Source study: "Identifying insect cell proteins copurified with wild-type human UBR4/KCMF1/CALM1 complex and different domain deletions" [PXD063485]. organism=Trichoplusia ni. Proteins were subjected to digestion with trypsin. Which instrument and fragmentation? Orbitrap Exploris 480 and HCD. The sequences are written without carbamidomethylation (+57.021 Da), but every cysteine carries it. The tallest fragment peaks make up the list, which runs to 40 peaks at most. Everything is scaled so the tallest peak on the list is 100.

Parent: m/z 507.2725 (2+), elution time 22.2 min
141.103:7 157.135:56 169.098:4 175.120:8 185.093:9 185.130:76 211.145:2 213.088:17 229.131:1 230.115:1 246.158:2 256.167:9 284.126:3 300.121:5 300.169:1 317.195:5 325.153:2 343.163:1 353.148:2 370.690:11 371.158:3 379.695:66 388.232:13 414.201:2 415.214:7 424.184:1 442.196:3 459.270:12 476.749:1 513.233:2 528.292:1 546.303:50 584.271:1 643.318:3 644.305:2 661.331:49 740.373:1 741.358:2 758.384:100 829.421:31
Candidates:
1. ALAPDSAAAAR (almost certain, 99%)
Modified residues: none; Theoretical neutral mass: 1012.5302 Da; Precursor error: +0.3 ppm; Share of listed intensity explained: 98%; Cleavages seen: 9 of 10; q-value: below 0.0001; Protein: E3 ubiquitin-protein ligase (LOC113498820, A0A7E5W2M6); Measured neutral mass: 1012.530 Da; Order not shown by the fragments: A1-L2
What each peak is:
ion	m/z
AP-CO internal	141.103
a2	157.135
AP internal	169.098
y1	175.120
PD-CO internal	185.093
b2	185.130
PD internal	213.088
y2-NH3	229.131
SAA internal	230.115
y2	246.158
b3	256.167
APD internal	284.126
PDS internal	300.121
y3-NH3	300.169
y3	317.195
y8-H2O²⁺	370.690
APDS internal	371.158
y8²⁺	379.695
y4	388.232
y9²⁺	415.214
PDSAA internal	442.196
y5	459.270
PDSAAA internal	513.233
y6-H2O	528.292
y6	546.303
y7-H2O	643.318
y7-NH3	644.305
y7	661.331
y8-H2O	740.373
y8-NH3	741.358
y8	758.384
y9	829.421